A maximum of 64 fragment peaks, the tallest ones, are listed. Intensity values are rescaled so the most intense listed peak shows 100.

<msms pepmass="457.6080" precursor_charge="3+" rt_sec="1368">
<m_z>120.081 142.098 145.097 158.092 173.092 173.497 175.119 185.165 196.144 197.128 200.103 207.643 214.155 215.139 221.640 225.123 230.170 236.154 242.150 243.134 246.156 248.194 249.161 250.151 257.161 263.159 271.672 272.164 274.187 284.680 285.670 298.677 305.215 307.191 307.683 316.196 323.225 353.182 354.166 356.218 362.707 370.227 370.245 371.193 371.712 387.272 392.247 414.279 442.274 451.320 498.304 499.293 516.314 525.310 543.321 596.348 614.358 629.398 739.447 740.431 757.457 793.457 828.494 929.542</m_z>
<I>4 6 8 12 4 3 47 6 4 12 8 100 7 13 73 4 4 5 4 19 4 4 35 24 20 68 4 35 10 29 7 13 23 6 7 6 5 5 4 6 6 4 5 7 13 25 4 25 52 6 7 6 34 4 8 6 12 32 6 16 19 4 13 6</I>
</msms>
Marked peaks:
y1 +R 175.12
y2 +V 274.19
y3 +I 387.27
y4 +E 516.31
y5 +I 629.40
y6 +Q 757.46
y7 +A 828.49
y8 +T 929.54
b1 +[TMTpro]-H 442.27
b1 2+ 221.64
b2 +T 543.32
b2 2+ 272.16
b3 +A 614.36
b3 2+ 307.68
b4 2+ +Q 371.71
y1-NH3 158.09
y2-NH3 257.16
y3-NH3 370.25
y4-H2O 498.30
y4-NH3 499.29
y6-H2O 739.45
y6-NH3 740.43
y6-H2O 2+ 370.23
b2-H2O 525.31
b2-H2O 2+ 263.16
b3-H2O 596.35
b3-H2O 2+ 298.68
b4-H2O 2+ 362.71
a1 414.28
internal TA-CO 145.10
internal TA 173.09
internal AQ 200.10
internal QI-CO 214.16
internal IE-CO 215.14
internal IE-H2O 225.12
internal QI 242.15
internal IE 243.13
internal QIE-H2O 353.18
internal IEI 356.22
internal QIE 371.19
whole tag 305.22
Sequences that fit:
#1 [TMTpro]-HTAQIEIVR, near certain, 99%
Modified residues: a TMTpro tag on the N-terminus | Chemical formula: C54[13C]7H104N16[15N]2O17 | Calculated mass: 1369.8002 Da | Mass error: +1.4 ppm | Share of listed intensity explained: 71% | Bond coverage: 8 of 8 | Precursor neutral mass: 1369.802 Da | Order taken from the database: none

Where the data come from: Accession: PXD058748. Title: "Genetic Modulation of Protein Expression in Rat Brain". The specimen is from Rattus norvegicus. Experimental condition: material: whole brain. The digest was prepared with trypsin. Instrument = Orbitrap Fusion; fragmentation = HCD.